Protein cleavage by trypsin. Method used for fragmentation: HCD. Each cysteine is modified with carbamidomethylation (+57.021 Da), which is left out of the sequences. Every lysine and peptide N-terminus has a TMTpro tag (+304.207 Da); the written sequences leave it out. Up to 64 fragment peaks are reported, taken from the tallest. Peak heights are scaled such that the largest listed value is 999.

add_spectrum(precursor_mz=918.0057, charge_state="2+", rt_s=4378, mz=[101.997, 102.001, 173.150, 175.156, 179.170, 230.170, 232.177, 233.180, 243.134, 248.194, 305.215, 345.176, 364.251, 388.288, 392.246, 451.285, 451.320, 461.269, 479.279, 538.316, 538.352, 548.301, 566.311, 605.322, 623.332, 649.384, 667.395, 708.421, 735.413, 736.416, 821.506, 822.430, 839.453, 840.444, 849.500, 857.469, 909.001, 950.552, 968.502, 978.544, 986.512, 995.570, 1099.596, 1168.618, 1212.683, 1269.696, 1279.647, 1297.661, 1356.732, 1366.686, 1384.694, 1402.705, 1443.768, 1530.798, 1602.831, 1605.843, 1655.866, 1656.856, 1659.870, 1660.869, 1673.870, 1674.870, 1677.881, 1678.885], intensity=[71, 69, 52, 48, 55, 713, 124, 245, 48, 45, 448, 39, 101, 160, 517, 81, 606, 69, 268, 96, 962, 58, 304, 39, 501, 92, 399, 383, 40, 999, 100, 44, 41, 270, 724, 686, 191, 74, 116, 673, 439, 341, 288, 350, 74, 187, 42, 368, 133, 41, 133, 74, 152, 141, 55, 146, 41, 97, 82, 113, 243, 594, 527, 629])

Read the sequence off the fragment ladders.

With m/z 918.0057 and charge 2+, the precursor has a neutral mass of 1833.997 Da.

y series, C-terminal residue first, counted from water plus a proton (19.018):
y1 451.320: +432.302 = K(+304.21)
y2 538.352: +87.032 = S
y3 667.395: +129.043 = E
y4 857.469: +190.074 = W(+3.99)
y5 986.512: +129.043 = E
y6 1099.596: +113.084 = L/I
y7 1212.683: +113.087 = L/I
y8 1269.696: +57.013 = G
y9 1356.732: +87.036 = S
y10 1443.768: +87.036 = S
Subtracting the last y ion from MH+: 391.24 = S with the terminal +304.21

Stepping through the b ions from the N-terminus, beginning from a proton (1.007):
b1 392.246: +391.239 = S with the terminal +304.21
b2 479.279: +87.033 = S
b3 566.311: +87.032 = S
b4 623.332: +57.021 = G
b5 736.416: +113.084 = L/I
b6 849.500: +113.084 = L/I
b7 978.544: +129.044 = E
b8 1168.618: +190.074 = W(+3.99)
b9 1297.661: +129.043 = E
b10 1384.694: +87.033 = S
From the end of the b ladder to the whole peptide (MH+, less water): 432.30 = K(+304.21)

Peptide match SSSGLLEW[Trp->Kynurenin]ESK; calc. mass 1833.997 Da. Note that the steps do not separate L from I.

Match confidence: 0.90
Peak identities: 243.134 = int(LE) | 305.215 = cleaved tag | 345.176 = int(SSGL) | 364.251 = a1+ | 392.246 = b1+ | 451.285 = a2+ | 451.320 = y1+ | 461.269 = b2-H2O+ | 479.279 = b2+ | 538.316 = a3+ | 538.352 = y2+ | 548.301 = b3-H2O+ | 566.311 = b3+ | 605.322 = b4-H2O+ | 623.332 = b4+ | 649.384 = y3-H2O+ | 667.395 = y3+ | 708.421 = a5+ | 736.416 = b5+ | 821.506 = a6+ | 839.453 = y4-H2O+ | 840.444 = y4-NH3+ | 849.500 = b6+ | 857.469 = y4+ | 909.001 = prec-H2O++ | 950.552 = a7+ | 968.502 = y5-H2O+ | 978.544 = b7+ | 986.512 = y5+ | 1099.596 = y6+ | 1168.618 = b8+ | 1212.683 = y7+ | 1269.696 = y8+ | 1279.647 = b9-H2O+ | 1297.661 = b9+ | 1356.732 = y9+ | 1366.686 = b10-H2O+ | 1384.694 = b10+ | 1443.768 = y10+